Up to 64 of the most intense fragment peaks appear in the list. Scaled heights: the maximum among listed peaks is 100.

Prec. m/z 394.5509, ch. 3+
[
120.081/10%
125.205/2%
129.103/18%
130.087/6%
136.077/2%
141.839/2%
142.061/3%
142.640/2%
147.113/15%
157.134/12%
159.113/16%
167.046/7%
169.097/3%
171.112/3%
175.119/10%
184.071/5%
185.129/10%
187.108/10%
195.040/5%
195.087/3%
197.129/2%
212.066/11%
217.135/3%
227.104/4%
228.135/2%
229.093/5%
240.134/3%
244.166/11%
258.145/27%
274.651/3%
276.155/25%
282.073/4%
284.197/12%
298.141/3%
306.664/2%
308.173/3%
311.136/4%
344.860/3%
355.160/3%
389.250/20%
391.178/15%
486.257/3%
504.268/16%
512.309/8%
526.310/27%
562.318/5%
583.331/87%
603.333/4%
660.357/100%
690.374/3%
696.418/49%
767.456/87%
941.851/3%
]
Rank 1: NNSVALGHLTR
Match probability: 0.99
Other candidates: none
Formula: C49H84N18O16
Backbone bonds with an ion: 7 of 10
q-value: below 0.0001
Protein: Protein purity of essence (LOC113494523, A0A7E5VK81)
Protein's organism: Trichoplusia ni
Neutral mass: 1180.631 Da
Interpreted peaks: y7 767.456, y5 583.331, y6 696.418, int SVA 258.145, y4 526.310, y3 389.250, int SV-CO 159.113, b10^2+ 504.268, int AL-CO 157.134, int VAL 284.197, b2-NH3 212.066, int SV 187.108, int AL 185.129, y1 175.119, b2 229.093, int SVA-H2O 240.134, int GH 195.087, int LGH 308.173, int SV-H2O 169.097, int VA 171.112

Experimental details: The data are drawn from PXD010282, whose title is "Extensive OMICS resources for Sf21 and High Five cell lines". The study covers Spodoptera frugiperda and Trichoplusia ni. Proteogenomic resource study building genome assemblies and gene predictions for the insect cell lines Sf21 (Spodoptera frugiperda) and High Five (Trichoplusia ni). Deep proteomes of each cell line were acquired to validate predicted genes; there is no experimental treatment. Sample conditions: strain: High Five; material: cells; extract: tryptic peptides, high pH reversed-phase prefractionated; method: MaxQuant Andromeda peak list, HCD FTMS. The digesting enzyme was trypsin. Multiply charged fragments may be listed at their singly charged m/z, since the data were charge-deconvoluted.